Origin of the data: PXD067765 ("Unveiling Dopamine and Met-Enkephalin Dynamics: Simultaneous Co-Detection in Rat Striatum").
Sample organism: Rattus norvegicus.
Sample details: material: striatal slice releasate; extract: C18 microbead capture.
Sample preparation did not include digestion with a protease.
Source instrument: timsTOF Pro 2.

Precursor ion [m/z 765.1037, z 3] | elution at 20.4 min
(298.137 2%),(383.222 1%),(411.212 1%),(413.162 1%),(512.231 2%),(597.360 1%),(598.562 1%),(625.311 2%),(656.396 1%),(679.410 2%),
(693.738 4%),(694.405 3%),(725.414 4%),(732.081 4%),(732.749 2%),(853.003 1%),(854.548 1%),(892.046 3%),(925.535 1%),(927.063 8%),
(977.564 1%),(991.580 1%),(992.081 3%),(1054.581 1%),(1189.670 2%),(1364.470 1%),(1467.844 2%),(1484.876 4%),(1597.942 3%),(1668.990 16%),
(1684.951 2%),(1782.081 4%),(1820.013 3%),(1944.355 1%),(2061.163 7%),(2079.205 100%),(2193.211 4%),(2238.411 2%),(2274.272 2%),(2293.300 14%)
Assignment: VDPEALAIEQNLGKALKKDLK
ID confidence: probable, 90%
Calculated mass: 2292.3053 Da | Intensity explained: 80% | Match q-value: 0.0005 | Protein: Microtubule-associated protein 1B (Map1b, P15205) | Protein's organism: Rattus norvegicus | Precursor neutral mass: 2292.289 Da | Order not fixed by the main ion series: E9-K21
Assigned peaks: 2079.205 y19; 1668.990 y15; 2293.300 prec; 927.063 y17++; 2061.163 y19-H2O; 1484.876 y13; 732.081 y20+++; 693.738 y19+++; 1782.081 y16; 1597.942 y14; 992.081 y18++ isotope; 298.137 int PEA; 625.311 b6; 1467.844 y13-NH3; 512.231 b5; 991.580 y18++; 413.162 int DPEA